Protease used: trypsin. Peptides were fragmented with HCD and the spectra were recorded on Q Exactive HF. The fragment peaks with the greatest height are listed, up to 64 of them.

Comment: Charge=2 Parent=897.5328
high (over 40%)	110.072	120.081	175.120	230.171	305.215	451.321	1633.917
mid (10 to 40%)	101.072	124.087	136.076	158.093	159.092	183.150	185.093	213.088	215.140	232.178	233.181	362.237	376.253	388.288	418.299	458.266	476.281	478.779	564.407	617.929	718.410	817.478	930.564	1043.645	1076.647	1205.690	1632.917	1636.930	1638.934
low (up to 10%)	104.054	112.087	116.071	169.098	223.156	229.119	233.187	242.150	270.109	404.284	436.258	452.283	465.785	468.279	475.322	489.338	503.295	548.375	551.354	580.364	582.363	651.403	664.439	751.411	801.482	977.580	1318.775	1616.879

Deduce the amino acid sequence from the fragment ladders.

The uncharged mass of the precursor at m/z 897.5328 (2+) is 1793.051 Da.

y-ion series, C-terminus onward, starting at 19.018 (water plus a proton):
y1 175.120: +156.102 = R
y(n) 503.295: +328.175 = residues left unassigned
y(n) 751.411: +248.116 = a gap that may be F + T (this step gives no order)
y(n) 977.580: +226.169 = possibly L/I + L/I
y(n) 1076.647: +99.067 = V
y(n) 1205.690: +129.043 = E
y(n) 1318.775: +113.085 = L/I
From the end of the y ladder to the whole peptide (MH+): 475.28 = a gap that may be G + N, after taking off the terminal +304.21 (this step gives no order)

b ladder from the N-terminus, baseline proton = 1.007:
b1 362.237: +361.230 = G with the terminal +304.21
b2 476.281: +114.044 = N
b4 718.410: +242.129 = a gap that may be E + L/I (this step gives no order)
b5 817.478: +99.068 = V
b6 930.564: +113.086 = L/I
b7 1043.645: +113.081 = L/I

What the steps support is [+304.2071]-GNLEVLL<248.116><328.175>R; they leave the rest open. L = Leu or Ile.

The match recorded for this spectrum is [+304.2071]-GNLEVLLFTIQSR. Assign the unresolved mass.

248.116 Da is FT, whose residues add up to 248.116.
328.175 Da is IQS, whose residues add up to 328.175.
Total: 1793.037 Da calculated, 1793.051 Da from the precursor.

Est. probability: 99%
Fragment ions: 305.215: tag ion, 120.081: imm F, 175.120: y1, 817.478: b5, 930.564: b6, 718.410: b4, 1076.647: y9, 1043.645: b7, 362.237: b1, 458.266: b2-H2O, 101.072: imm Q, 1205.690: y10, 476.281: b2, 158.093: y1-NH3, 751.411: y6, 977.580: y8, 112.087: imm R-NH3, 503.295: y4, 1318.775: y11